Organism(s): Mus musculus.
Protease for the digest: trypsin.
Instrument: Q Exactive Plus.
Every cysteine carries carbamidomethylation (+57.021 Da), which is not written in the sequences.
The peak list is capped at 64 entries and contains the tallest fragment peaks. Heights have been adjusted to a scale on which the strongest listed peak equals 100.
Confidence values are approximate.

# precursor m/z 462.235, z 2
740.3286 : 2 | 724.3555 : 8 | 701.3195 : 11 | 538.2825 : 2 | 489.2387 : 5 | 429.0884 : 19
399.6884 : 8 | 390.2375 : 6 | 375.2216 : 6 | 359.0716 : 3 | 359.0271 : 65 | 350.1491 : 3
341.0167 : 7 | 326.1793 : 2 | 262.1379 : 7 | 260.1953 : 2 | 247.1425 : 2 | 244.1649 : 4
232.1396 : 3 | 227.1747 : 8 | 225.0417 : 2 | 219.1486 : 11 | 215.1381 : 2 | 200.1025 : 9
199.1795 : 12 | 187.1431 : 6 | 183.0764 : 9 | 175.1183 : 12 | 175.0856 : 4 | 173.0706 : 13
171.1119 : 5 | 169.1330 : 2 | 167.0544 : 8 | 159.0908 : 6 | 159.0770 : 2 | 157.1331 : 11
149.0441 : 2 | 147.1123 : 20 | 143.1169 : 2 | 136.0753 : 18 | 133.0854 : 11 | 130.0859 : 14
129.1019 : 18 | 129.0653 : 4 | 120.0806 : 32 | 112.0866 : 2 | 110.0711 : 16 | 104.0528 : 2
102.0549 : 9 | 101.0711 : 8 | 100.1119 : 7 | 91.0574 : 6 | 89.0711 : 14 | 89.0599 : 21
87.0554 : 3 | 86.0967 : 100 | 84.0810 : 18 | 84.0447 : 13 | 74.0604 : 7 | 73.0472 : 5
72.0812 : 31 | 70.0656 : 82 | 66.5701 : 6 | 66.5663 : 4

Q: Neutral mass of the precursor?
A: 922.455 Da = 2 × (m/z − 1.00728).

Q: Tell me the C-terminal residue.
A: K, lysine.

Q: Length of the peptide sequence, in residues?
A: It contains 7 residues.

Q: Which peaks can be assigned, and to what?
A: 147.1123 y1 +K, 262.1379 y2 +D, 375.2216 y3 +L, 538.2825 y4 +Y, 724.3555 y5 +W, 200.1025 b2 +AQ, 129.1019 y1-H2O, 130.0859 y1-NH3, 183.0764 b2-NH3, 84.0447 immonium Q-NH3, 84.0810 immonium K-NH3, 86.0967 immonium L/I, 101.0711 immonium Q, 136.0753 immonium Y, 159.0908 immonium W

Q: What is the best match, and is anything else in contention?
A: AQWYLDK 99%

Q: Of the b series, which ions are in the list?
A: b2.